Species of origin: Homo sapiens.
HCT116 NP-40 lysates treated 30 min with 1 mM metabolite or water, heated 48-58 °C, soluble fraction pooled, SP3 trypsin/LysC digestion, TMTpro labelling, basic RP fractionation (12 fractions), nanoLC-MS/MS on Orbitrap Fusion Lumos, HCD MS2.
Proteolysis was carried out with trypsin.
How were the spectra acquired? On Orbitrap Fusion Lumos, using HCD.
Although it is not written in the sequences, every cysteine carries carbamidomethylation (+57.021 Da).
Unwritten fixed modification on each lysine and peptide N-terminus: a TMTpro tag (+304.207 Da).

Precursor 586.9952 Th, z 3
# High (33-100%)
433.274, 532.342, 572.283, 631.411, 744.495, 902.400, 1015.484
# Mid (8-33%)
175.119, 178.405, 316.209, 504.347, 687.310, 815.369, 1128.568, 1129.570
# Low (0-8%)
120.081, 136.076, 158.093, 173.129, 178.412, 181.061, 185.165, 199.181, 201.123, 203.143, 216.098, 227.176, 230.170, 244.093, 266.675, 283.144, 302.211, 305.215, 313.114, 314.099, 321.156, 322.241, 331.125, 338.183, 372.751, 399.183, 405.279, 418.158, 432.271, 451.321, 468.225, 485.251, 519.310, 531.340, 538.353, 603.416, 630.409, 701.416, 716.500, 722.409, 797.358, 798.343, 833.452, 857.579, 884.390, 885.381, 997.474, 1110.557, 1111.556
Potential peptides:
#1 QVVILSQDSFYR (very high, 99%)
PTMs: only the fixed ones
Molecular formula: C74[13C]7H128N18[15N]2O23
Calculated mass: 1757.9637 Da
Intensity explained: 91%
Backbone bonds with an ion: 11 of 11
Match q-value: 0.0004
Protein: Uridine-cytidine kinase 2 (UCK2, Q9BZX2)
Location: 55-66
Organism: Homo sapiens
Observed mass: 1757.964 Da
Residues the ladder does not order: none
Peak labels:
| m/z | ion |
|---|---|
| 120.08 | immonium F |
| 136.08 | immonium Y |
| 158.09 | y1-NH3 |
| 173.13 | internal-LS-CO |
| 175.12 | y1 |
| 199.18 | internal-IL-CO |
| 201.12 | internal-LS |
| 216.10 | internal-SQ |
| 227.18 | internal-IL |
| 244.09 | internal-QD |
| 305.22 | intact tag |
| 313.11 | internal-SQD-H2O |
| 321.16 | y2-NH3 |
| 331.13 | internal-SQD |
| 338.18 | y2 |
| 399.18 | y6-H2O++ |
| 405.28 | a1 |
| 418.16 | internal-SQDS |
| 433.27 | b1 |
| 468.23 | y3-NH3 |
| 485.25 | y3 |
| 504.35 | a2 |
| 532.34 | b2 |
| 572.28 | y4 |
| 603.42 | a3 |
| 631.41 | b3 |
| 687.31 | y5 |
| 716.50 | a4 |
| 744.50 | b4 |
| 797.36 | y6-H2O |
| 798.34 | y6-NH3 |
| 815.37 | y6 |
| 857.58 | b5 |
| 884.39 | y7-H2O |
| 885.38 | y7-NH3 |
| 902.40 | y7 |
| 997.47 | y8-H2O |
| 1015.48 | y8 |
| 1110.56 | y9-H2O |
| 1111.56 | y9-H2O isotope |
| 1128.57 | y9 |
| 1129.57 | y9 isotope |